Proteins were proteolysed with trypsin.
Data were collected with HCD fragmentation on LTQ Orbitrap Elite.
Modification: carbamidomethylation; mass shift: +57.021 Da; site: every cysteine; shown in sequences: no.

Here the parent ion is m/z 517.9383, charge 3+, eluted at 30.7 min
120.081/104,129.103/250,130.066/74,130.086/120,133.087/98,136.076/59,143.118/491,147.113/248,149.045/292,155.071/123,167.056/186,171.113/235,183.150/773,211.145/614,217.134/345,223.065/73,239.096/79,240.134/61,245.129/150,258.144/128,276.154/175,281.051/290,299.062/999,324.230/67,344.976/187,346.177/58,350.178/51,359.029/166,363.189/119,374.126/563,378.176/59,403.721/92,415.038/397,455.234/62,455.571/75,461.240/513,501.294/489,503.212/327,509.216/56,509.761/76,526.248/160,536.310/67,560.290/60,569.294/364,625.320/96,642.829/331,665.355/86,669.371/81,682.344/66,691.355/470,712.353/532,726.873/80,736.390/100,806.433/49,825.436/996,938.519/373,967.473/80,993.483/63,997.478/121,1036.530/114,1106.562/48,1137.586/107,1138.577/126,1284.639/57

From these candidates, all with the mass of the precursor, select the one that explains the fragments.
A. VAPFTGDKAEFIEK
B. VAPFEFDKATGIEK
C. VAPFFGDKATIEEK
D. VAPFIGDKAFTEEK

The answer is A.

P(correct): 0.99
Annotated peaks:
imm F	120.081
y1-H2O+	129.103
y2-NH3++	130.066
y1-NH3+	130.086
a2+	143.118
y1+	147.113
b2+	171.113
y2-H2O+	258.144
y2+	276.154
internal PFT	346.177
y12+++	461.240
y9-H2O++	509.761
y4+	536.310
y10-H2O++	560.290
y10++	569.294
y11++	642.829
y5+	665.355
y12-H2O++	682.344
y12++	691.355
y13++	726.873
y6+	736.390
y9+	1036.530
y10+	1137.586
y11+	1284.639